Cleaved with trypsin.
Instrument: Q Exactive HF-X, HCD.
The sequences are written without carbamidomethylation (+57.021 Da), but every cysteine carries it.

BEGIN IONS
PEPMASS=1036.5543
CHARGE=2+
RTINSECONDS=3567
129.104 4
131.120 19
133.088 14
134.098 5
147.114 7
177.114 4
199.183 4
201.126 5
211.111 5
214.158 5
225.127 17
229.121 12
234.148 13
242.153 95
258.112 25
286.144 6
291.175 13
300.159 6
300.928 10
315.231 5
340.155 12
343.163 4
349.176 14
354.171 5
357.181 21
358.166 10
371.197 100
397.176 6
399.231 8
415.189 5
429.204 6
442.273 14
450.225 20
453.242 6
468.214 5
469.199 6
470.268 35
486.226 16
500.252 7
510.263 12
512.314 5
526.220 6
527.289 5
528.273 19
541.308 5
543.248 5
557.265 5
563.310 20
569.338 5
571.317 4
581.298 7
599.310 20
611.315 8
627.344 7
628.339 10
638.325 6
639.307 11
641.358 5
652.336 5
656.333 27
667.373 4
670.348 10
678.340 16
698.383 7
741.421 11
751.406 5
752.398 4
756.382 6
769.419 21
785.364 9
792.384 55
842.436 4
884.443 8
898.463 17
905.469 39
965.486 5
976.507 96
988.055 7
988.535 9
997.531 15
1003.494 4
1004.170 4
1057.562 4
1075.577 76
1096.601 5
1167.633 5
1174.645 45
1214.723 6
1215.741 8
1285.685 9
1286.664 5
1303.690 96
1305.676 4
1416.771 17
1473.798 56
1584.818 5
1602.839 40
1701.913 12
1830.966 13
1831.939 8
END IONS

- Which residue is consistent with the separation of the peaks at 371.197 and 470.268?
  They sit 99.071 apart, and that matches valine (V) (residue mass 99.068).

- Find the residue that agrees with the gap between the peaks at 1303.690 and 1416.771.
  Measured gap 113.081 versus residue mass 113.084: a match to leucine or isoleucine (L/I).

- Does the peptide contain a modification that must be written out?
  None.

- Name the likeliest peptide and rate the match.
  IQEVEGIEVVAINDLTDSK
Certainty: 0.99

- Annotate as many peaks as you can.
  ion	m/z
b3	371.197
y12	1303.690
y9	976.507
b2	242.153
y10	1075.577
y14	1473.798
y7	792.384
y11	1174.645
y15	1602.839
y8	905.469
b4	470.268
b6	656.333
internal-QE	258.112
internal-QEV	357.181
b7	769.419
b5	599.310
y4	450.225
y5	563.310
b2-NH3	225.127
b8	898.463
y13	1416.771
y6	678.340
internal-QEVE	486.226
b9	997.531
a4	442.273
y3	349.176
y2	234.148
y17	1830.966
y16	1701.913
internal-EVE-H2O	340.155
internal-EV	229.121
b6-NH3	639.307
a7	741.421
internal-EVE	358.166
a6	628.339
y12-H2O	1285.685
internal-VEGI	399.231
y1	147.114
b5-H2O	581.298
b6-H2O	638.325
internal-VEG	286.144
b4-NH3	453.242
internal-EGIE	429.204
internal-EGI	300.159
b11	1167.633
y12-NH3	1286.664
a2	214.158
internal-EV-CO	201.126
y15-H2O	1584.818
internal-EV-H2O	211.111
b3-NH3	354.171
internal-EVEG	415.189
b7-H2O	751.406
b10	1096.601
b7-NH3	752.398
y10-H2O	1057.562
internal-IND	343.163
y1-H2O	129.104
a5	571.317

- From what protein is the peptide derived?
  Glyceraldehyde-3-phosphate dehydrogenase (gap, A0AAW9JVP1, Carnobacterium maltaromaticum), residues 21 to 39.

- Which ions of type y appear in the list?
  y1, y2, y3, y4, y5, y6, y7, y8, y9, y10, y11, y12, y13, y14, y15, y16 and y17.